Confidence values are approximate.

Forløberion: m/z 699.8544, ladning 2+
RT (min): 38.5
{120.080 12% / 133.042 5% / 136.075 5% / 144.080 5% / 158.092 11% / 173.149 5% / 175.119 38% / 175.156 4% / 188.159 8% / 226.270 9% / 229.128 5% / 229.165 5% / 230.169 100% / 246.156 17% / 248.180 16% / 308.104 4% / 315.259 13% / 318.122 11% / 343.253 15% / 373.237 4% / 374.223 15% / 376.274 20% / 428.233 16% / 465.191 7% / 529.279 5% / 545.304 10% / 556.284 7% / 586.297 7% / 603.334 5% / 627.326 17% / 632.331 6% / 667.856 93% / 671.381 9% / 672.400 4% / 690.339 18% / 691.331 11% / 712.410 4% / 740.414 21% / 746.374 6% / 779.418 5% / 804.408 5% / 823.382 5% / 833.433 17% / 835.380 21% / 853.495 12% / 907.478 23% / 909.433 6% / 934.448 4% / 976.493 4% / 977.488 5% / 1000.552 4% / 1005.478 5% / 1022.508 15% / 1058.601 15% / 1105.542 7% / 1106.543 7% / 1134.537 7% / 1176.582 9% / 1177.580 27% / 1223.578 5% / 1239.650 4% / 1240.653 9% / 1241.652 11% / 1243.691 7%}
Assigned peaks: 175.119 = y1, 779.418 = y6, 907.478 = y7, 1022.508 = y8, 691.331 = b4, 804.408 = b5, 158.092 = y1-NH3, 318.122 = y2-NH3, 465.191 = y3-NH3, 1005.478 = y8-NH3, 428.233 = b2-CH4SO, 627.326 = b4-CH4SO, 740.414 = b5-CH4SO, 853.495 = b6-CH4SO, 667.856 = p-CH4SO²⁺, 120.080 = imm(F), 133.042 = imm(C(cam)), 230.169 = whole tag
Ranking:
1) [TMT6plex]-M[Oxidation]DQAIIFC[Carbamidomethyl]R - 99%
Mods: a TMT 6/10/11-plex tag on the N-terminus, oxidation on M1 and carbamidomethylation on C8
Molecular formula: C57[13C]4H100N15[15N]O17S2
Cleavages seen: 6 of 8
Protein match: ATP-dependent RNA helicase DDX1 (DDX1, Q92499)
Neutral mass: 1397.694 Da
Residues the ladder does not order: I6-C8

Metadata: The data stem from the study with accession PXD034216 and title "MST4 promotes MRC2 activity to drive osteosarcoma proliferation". Organism of origin: Homo sapiens. Sample conditions: strain: SaOS-2; material: osteosarcoma cells; tmt mix: MST4 overexpression and empty vector control, three replicates each. Proteolysis: trypsin. Instrument = Orbitrap Fusion; fragmentation = HCD.